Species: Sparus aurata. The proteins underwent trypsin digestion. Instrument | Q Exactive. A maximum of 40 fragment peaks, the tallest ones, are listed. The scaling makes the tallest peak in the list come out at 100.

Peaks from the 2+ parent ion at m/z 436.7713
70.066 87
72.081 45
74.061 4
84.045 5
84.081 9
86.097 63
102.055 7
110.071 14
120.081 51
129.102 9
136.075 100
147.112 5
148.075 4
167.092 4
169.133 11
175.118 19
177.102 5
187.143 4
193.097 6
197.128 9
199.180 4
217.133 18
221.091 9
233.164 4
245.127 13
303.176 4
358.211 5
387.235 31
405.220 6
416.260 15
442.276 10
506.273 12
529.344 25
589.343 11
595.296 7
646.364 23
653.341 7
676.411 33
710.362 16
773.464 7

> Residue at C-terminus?
Arginine [R].

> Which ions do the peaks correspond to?
175.118: y1 +R
303.176: y2 +Q
416.260: y3 +L
529.344: y4 +L
676.411: y5 +F
773.464: y6 +P
387.235: y6++
197.128: b2 +VP
169.133: a2
217.133: int PF-CO
245.127: int PF
358.211: int PFL
70.066: imm. P
72.081: imm. V
84.045: imm. Q-NH3
86.097: imm. L/I
120.081: imm. F

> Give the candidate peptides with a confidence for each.
VPFLLQR
Probability correct: 0.99
Other possibilities: none

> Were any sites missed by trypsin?
Missed sites: 0.

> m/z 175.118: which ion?
m/z 175.118 represents y1, namely the last residue (R), charge 1+.

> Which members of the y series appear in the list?
y1, y2, y3, y4, y5 and y6.

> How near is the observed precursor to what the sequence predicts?
The mass error is +0.1 ppm, as the calculated m/z is 436.7713.